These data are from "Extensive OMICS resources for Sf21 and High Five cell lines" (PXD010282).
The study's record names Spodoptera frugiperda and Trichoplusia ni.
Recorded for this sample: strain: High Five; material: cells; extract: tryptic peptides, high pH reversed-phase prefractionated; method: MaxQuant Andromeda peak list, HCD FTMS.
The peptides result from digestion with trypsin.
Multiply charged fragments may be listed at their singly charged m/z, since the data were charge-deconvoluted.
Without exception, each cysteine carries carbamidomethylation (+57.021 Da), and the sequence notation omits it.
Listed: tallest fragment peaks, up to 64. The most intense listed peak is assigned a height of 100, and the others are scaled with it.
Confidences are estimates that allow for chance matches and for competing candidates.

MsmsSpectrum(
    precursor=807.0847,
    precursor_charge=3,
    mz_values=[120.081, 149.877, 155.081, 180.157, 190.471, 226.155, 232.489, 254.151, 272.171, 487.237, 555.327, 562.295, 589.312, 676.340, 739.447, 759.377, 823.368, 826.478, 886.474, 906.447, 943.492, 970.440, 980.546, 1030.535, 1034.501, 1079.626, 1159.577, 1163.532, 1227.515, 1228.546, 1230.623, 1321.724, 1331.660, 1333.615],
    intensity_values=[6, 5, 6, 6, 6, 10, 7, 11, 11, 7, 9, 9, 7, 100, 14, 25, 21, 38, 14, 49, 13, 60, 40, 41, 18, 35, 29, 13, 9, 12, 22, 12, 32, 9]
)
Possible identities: {"KVQQALASPGVLEQFM[+15.9949]GGGAATSR": 0.90}
PTMs: oxidation on M16; Calculated mass: 2418.2325 Da; Explained intensity: 64%; Source protein: Glutathione synthetase (LOC113494305, A0A7E5VJC9); Protein's organism: Trichoplusia ni; Observed mass: 2418.232 Da; Order taken from the database: K1-A5, L6-A7, P9-G10, L12-E13, G19-R24
Peak identities:
ion	m/z
imm. F	120.081
int(PG)	155.081
int(PGV)	254.151
b5+	555.327
y6+	562.295
y8+	676.340
b7+	739.447
y9-CH4SO+	759.377
y9+	823.368
b8+	826.478
y10-CH4SO+	906.447
y10+	970.440
b10+	980.546
y11-CH4SO+	1034.501
b11+	1079.626
b13+	1321.724